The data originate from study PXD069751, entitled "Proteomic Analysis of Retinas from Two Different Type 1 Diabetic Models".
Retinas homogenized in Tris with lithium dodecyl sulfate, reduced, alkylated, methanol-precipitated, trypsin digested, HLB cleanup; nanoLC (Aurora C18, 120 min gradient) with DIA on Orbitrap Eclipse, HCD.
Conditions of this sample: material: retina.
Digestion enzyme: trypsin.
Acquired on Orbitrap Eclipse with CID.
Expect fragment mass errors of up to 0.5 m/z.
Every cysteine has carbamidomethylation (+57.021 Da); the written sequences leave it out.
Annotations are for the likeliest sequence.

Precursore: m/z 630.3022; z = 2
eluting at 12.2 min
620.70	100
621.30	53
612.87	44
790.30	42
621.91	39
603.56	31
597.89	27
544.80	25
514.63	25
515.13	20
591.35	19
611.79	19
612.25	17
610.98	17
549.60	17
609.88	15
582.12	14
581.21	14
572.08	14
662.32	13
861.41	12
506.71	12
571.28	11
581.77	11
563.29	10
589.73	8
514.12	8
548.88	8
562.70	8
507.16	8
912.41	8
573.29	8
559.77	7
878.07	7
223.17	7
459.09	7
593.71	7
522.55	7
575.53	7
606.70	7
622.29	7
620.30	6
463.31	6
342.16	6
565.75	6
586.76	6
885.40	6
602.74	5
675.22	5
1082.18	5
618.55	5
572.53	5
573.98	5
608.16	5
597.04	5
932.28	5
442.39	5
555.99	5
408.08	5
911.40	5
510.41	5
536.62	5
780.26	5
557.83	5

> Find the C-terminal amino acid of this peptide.
K (lysine).

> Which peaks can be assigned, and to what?
- 463.31: y4
- 591.35: y5 +Q
- 662.32: y6 +A
- 790.30: y7 +Q
- 861.41: y8 +A
- 544.80: y10(2+) +LN
- 912.41: b9
- 581.21: b6-17
- 780.26: b8-17
- 442.39: a5
- 621.30: precursor-18(2+)

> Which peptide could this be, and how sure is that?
{"GNLNAQAQDSNK": "99%"}

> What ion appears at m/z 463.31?
Ion: y4. m/z: 463.31. Corresponds to the last 4 residues (DSNK), charge 1+.